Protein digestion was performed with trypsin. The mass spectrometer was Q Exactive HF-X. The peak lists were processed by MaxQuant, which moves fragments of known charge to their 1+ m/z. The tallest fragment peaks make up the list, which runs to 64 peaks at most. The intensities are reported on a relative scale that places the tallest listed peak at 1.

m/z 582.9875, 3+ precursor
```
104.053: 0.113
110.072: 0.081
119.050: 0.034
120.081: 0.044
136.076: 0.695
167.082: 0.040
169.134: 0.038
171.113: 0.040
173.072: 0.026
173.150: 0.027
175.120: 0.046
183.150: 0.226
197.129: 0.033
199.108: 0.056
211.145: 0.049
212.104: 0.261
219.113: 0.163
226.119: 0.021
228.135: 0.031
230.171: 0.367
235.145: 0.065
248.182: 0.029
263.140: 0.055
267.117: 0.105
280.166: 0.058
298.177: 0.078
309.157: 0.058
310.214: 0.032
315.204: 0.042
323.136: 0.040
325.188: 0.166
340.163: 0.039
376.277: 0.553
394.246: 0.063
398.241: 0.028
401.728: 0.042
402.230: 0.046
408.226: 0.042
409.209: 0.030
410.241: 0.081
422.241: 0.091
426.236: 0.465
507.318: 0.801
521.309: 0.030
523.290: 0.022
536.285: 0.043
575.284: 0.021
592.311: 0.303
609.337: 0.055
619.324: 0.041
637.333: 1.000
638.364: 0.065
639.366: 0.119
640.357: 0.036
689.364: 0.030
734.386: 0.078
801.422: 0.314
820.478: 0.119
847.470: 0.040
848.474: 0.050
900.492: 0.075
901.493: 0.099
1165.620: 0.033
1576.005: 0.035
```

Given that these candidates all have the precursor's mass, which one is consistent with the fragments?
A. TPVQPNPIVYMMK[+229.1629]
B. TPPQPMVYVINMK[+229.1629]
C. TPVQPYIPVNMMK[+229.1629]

Final answer: A, TPVQPNPIVYMMK[+229.1629]. Per candidate, the matched b and y ions number 12 for A, 3 for B and 7 for C.

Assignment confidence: confident, 99%
Fragment annotation: {"637.33": "b6", "507.32": "y2", "136.08": "immonium Y", "376.28": "y1", "426.24": "b4", "230.17": "cleaved tag", "801.42": "y4", "212.10": "internal-PN", "183.15": "internal-PI-CO", "325.19": "internal-PVQ", "104.05": "immonium M", "422.24": "internal-PVQP", "298.18": "b3", "734.39": "b7", "900.49": "y5", "235.15": "internal-VY-CO", "638.36": "y3", "280.17": "b3-H2O", "309.16": "internal-PNP", "199.11": "b2", "263.14": "internal-VY", "609.34": "a6", "211.15": "internal-PI", "536.29": "internal-PVQPN", "408.23": "b4-H2O", "619.32": "b6-H2O", "847.47": "b8", "171.11": "a2", "340.16": "internal-QPN", "169.13": "internal-PV-CO", "197.13": "internal-PV", "310.21": "internal-PIV", "228.14": "internal-VQ", "409.21": "b4-NH3", "521.31": "internal-PNPIV", "398.24": "a4", "523.29": "b5", "226.12": "internal-QP"}